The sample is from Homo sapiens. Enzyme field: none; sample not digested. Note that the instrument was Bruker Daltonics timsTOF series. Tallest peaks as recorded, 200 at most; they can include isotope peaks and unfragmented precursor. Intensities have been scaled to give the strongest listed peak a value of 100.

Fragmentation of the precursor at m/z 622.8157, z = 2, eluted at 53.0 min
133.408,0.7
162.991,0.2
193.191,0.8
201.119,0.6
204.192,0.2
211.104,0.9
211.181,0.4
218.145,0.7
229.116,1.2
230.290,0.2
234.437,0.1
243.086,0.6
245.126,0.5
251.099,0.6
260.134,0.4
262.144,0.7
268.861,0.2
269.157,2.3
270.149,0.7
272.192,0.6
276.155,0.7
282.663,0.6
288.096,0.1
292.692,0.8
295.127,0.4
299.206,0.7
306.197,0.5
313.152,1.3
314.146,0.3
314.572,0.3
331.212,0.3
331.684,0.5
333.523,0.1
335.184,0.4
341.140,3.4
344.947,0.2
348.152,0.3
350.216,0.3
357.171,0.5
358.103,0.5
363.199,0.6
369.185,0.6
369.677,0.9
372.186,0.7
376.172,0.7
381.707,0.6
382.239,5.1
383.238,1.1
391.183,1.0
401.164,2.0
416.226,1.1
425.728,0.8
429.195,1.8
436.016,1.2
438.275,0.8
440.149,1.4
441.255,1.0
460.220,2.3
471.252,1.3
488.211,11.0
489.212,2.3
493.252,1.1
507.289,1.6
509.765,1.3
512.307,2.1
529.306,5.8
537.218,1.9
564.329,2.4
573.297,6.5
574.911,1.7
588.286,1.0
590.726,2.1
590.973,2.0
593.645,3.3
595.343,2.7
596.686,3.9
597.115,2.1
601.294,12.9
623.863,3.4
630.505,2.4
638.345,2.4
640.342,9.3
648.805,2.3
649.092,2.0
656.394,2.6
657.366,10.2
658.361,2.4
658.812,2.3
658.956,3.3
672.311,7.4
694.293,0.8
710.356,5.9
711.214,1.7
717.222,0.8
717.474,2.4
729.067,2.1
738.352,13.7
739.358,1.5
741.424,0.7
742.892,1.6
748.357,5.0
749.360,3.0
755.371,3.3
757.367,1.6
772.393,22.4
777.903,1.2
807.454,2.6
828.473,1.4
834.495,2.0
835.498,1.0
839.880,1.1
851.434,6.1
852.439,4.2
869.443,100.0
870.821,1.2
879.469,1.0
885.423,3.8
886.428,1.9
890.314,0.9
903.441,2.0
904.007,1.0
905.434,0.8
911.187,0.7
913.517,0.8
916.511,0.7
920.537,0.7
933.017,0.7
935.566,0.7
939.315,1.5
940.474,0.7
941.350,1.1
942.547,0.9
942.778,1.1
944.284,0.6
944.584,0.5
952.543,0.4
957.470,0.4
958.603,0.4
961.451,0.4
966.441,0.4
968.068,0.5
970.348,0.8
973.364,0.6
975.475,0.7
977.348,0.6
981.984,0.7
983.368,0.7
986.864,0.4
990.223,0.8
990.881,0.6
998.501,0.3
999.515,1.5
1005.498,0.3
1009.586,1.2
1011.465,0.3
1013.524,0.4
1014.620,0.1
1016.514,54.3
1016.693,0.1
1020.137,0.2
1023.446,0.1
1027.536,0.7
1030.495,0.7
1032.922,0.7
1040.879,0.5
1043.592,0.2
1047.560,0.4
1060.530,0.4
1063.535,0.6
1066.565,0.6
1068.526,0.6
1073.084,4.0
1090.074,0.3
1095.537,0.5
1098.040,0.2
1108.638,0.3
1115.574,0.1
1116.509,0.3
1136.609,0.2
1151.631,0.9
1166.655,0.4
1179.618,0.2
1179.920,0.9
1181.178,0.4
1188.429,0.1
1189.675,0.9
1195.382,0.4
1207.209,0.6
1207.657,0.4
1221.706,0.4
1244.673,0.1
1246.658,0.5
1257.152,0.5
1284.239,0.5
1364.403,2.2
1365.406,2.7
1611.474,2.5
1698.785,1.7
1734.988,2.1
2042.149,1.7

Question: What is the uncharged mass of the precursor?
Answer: (m/z − 1.00728) × 2 = 1243.617 Da.

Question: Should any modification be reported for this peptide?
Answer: Modifications to report: none.

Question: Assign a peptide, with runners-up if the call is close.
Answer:
1. EVFPDQFIHL: 99%

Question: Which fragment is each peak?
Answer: 269.157 is y2 +HL, 382.239 is y3 +I, 529.306 is y4 +F, 657.366 is y5 +Q, 772.393 is y6 +D, 869.443 is y7 +P, 1016.514 is y8 +F, 1115.574 is y9 +V, 229.116 is b2 +EV, 640.342 is y5-17, 755.371 is y6-17, 851.434 is y7-18, 998.501 is y8-18, 211.104 is b2-18, 201.119 is a2, 245.126 is internal-FP, 341.140 is internal-PDQ, 488.211 is internal-FPDQ, 601.294 is internal-PDQFI, 738.352 is internal-PDQFIH, 383.238 is y3+i, 489.212 is internal-FPDQ+i, 658.361 is y5+i, 739.358 is internal-PDQFIH+i, 852.439 is y7-18+i

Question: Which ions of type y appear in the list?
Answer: y2, y3, y4, y5, y6, y7, y8 and y9.